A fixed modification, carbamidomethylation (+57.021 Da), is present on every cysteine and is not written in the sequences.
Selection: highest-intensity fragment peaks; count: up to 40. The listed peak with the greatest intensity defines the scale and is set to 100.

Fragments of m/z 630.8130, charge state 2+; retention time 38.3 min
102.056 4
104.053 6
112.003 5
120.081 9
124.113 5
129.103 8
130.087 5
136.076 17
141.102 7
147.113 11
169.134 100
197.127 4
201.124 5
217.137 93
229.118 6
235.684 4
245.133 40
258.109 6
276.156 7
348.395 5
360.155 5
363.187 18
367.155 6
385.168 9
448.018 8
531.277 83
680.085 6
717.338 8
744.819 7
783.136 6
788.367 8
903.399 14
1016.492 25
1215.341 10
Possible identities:
1. LMLDAADPASEK	very high
Modifications: none; Matched intensity: 61%; Backbone bonds with an ion: 7 of 11; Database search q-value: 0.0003; Protein match: Uncharacterized protein (TPE_2770, S5ZRC1); Position in protein: 24-35; Measured neutral mass: 1259.611 Da; Residues whose order the peaks leave open: L1-M2, D4-A5, A6-D7, P8-A9
Peak assignments:
102.056 4 Imm-E
104.053 6 Imm-M
112.003 5 ?
120.081 9 ?
124.113 5 ?
129.103 8 y1-H2O
130.087 5 y1-NH3
136.076 17 ?
141.102 7 ?
147.113 11 y1
169.134 100 ?
197.127 4 ?
201.124 5 LD-CO internal
217.137 93 a2
229.118 6 LD internal
235.684 4 ?
245.133 40 b2
258.109 6 DAA internal
276.156 7 y2
348.395 5 ?
360.155 5 ?
363.187 18 y3
367.155 6 ?
385.168 9 ?
448.018 8 ?
531.277 83 y5
680.085 6 ?
717.338 8 y7
744.819 7 ?
783.136 6 ?
788.367 8 ?
903.399 14 y9
1016.492 25 y10
1215.341 10 ?

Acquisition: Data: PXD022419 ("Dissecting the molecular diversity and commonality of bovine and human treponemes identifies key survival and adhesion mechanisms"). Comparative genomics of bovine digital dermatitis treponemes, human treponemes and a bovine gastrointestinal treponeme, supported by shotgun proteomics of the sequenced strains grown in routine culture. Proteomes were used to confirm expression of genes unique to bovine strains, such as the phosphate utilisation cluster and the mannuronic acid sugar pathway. Digested with trypsin. Analysis was carried out on Q Exactive.